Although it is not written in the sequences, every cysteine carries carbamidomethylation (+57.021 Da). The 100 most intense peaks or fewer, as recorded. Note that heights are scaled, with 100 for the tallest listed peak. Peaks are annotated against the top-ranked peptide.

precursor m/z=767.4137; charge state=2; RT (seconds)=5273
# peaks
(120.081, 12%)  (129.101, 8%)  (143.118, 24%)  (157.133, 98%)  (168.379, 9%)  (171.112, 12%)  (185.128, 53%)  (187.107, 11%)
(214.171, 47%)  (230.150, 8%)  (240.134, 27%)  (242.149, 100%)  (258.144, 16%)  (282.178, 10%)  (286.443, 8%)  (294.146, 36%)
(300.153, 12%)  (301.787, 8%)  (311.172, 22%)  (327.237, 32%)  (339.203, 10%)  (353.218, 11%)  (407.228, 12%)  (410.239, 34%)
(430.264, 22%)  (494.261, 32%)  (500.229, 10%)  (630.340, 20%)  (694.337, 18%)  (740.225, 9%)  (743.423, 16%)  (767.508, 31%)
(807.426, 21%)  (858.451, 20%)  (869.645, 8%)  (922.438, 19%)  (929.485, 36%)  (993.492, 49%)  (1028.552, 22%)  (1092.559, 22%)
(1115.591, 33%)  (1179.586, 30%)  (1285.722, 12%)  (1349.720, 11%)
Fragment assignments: y2+ 294.146, y3+ 407.228, y4+ 494.261, y6+ 694.337, y7+ 807.426, y8+ 922.438, y9+ 993.492, y10+ 1092.559, y11+ 1179.586, y13+ 1349.720, b2+ 185.128, b3+ 242.149, y1-H2O+ 129.101, y2-CH4SO+ 230.150, y4-CH4SO+ 430.264, y6-CH4SO+ 630.340, y7-CH4SO+ 743.423, y8-CH4SO+ 858.451, y9-CH4SO+ 929.485, y10-CH4SO+ 1028.552, y11-CH4SO+ 1115.591, a2+ 157.133, internal IG-CO 143.118, internal IG 171.112, internal SV 187.107, internal GLS-H2O 240.134, internal GLS 258.144, internal ADL 300.153
Likeliest peptide: AIGLSVADLAESIM(ox)K
Chance of being right: 0.99
Modifications: oxidation on M14 | Elemental formula: C66H116N16O23S | Calculated mass: 1532.8120 Da | Precursor mass error: +0.6 ppm | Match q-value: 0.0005 | Observed mass: 1532.813 Da | Cleavage: one end was not made by the enzyme | Residues whose order the peaks leave open: A1-I2, A10-E11, M14-K15

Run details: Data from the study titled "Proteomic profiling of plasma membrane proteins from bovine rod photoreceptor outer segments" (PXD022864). Species listed for the study: Bos taurus and Mus musculus. Proteomic profiling of photoreceptor outer segment plasma membrane proteins using label-free quantitation. These runs are mouse retina serial sections (protein distribution across retinal layers) and mouse rod outer segment absolute quantification runs. Experimental condition: material: retina serial section; section number: 3. Enzyme: trypsin. For these measurements the instrument was Q Exactive HF and fragmentation was done by HCD.